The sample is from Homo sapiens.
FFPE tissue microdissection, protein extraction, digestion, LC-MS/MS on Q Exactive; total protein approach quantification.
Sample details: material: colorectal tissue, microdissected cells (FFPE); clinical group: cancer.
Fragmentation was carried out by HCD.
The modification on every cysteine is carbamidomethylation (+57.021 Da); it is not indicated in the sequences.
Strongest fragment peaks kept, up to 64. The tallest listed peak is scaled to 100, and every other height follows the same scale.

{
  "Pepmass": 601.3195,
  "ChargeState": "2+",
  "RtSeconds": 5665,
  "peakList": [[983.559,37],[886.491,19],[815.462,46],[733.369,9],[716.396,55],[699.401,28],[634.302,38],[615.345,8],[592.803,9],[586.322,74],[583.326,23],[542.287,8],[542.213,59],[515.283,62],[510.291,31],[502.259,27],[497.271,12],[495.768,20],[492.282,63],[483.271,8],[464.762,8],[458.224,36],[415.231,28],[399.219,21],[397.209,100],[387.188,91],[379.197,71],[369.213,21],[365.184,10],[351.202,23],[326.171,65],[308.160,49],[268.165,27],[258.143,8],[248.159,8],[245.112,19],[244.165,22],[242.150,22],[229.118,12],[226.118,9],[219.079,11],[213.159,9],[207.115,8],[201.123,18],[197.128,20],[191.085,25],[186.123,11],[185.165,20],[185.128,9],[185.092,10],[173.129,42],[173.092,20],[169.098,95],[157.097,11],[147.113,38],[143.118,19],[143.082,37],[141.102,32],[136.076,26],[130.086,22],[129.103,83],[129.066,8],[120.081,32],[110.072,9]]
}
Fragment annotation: y1 +K at 147.113, y4 +PNG at 415.231, y5 +S at 502.259, y6 +L at 615.345, y7 +T at 716.396, y8 +V at 815.462, y9 +A at 886.491, y10 +P at 983.559, y10^2 at 492.282, b2 +SM at 219.079, y1-H2O at 129.103, y1-NH3 at 130.086, y2-H2O at 186.123, y10-H2O^2 at 483.271, a2 at 191.085, precursor-NH3^2 at 592.803, int. PAV at 268.165, int. PAVT at 369.213
Sequences that fit:
  SMPAVTLSPNGK (high)
Modified residues: none
Monoisotopic mass: 1200.6173 Da
Error: +6.0 ppm
Protein match: Pre-mRNA-processing factor 17 (CDC40, O60508)
Protein positions: 463-474
Taxon: Homo sapiens
Measured neutral mass: 1200.624 Da
Order taken from the database: S1-M2, P9-G11